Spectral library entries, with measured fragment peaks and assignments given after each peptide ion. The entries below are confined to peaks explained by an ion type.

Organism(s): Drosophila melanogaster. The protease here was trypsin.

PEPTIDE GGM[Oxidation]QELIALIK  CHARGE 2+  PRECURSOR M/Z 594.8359
(129.102 | 91) <y1-18>
(130.087 | 45) <y1-17>
(147.113 | 100) <y1>
(260.198 | 41) <y2>
(262.086 | 29) <b3>
(444.321 | 40) <y4>
(799.532 | 29) <y7>
(927.591 | 38) <y8>
Match confidence: 0.99

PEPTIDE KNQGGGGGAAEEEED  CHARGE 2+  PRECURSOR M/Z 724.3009
(134.045 | 34) <y1>
(201.087 | 16) <internal AE>
(231.099 | 12) <internal EE-28>
(241.083 | 75) <internal EE-18>
(243.111 | 5) <internal NQ>
(243.146 | 7) <b2>
(245.078 | 100) <y2-18>
(259.094 | 62) <internal EE>
(263.089 | 19) <y2>
(330.132 | 9) <internal AEE>
(364.178 | 5) <b9^2+>
(370.127 | 20) <internal EEE-18>
(371.207 | 7) <b3>
(374.121 | 19) <y3-18>
(388.138 | 18) <internal EEE>
(392.134 | 7) <y3>
(399.698 | 7) <b10^2+>
(455.709 | 11) <b11-17^2+>
(459.176 | 7) <internal AEEE>
(464.221 | 11) <b11^2+>
(503.163 | 5) <y4-18>
(520.230 | 10) <b12-17^2+>
(528.743 | 12) <b12^2+>
(584.753 | 7) <b13-17^2+>
(593.264 | 5) <b13^2+>
(639.288 | 5) <b8-17>
(656.314 | 12) <b8>
(699.358 | 8) <a9>
(709.337 | 5) <b9-18>
(710.327 | 10) <b9-17>
(727.353 | 46) <b9>
(770.396 | 6) <a10>
(781.367 | 12) <b10-17>
(798.391 | 69) <b10>
(909.417 | 5) <b11-18>
(910.409 | 13) <b11-17>
(927.436 | 71) <b11>
(1028.483 | 4) <a12>
(1039.455 | 16) <b12-17>
(1056.481 | 58) <b12>
(1157.520 | 6) <a13>
(1167.513 | 7) <b13-18>
(1168.500 | 10) <b13-17>
(1185.523 | 35) <b13>
Match confidence: 0.99

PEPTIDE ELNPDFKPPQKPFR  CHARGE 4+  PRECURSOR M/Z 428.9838
(120.081 | 29) <F immonium>
(175.120 | 33) <y1>
(185.093 | 12) <internal PD-28>
(195.114 | 7) <internal PP>
(210.124 | 7) <y3^2+>
(213.088 | 29) <internal PD>
(215.140 | 32) <a2>
(225.124 | 14) <b2-18>
(226.120 | 10) <internal PQ>
(243.135 | 19) <b2>
(276.173 | 7) <internal FK>
(322.190 | 7) <y2>
(339.169 | 9) <b3-18>
(386.730 | 35) <y6^2+>
(402.215 | 7) <y3-17>
(419.243 | 67) <y3>
(435.256 | 100) <y7^2+>
(451.270 | 16) <internal KPPQ>
(452.922 | 12) <y11^3+>
(453.256 | 15) <y11^3+ isotope>
(499.305 | 13) <y8^2+>
(547.340 | 22) <y4>
(572.839 | 7) <y9^2+>
(630.355 | 11) <y10^2+>
(630.853 | 11) <y10^2+ isotope>
(675.395 | 14) <y5>
(772.449 | 42) <y6>
(869.502 | 81) <y7>
Match confidence: 0.99

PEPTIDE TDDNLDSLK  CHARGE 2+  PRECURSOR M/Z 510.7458
(129.102 | 82) <y1-18>
(130.086 | 77) <y1-17>
(147.113 | 100) <y1>
(189.088 | 58) <a2>
(217.082 | 58) <b2>
(347.229 | 40) <y3>
(689.384 | 39) <y6>
(804.412 | 59) <y7>
(919.436 | 74) <y8>
Match confidence: 0.99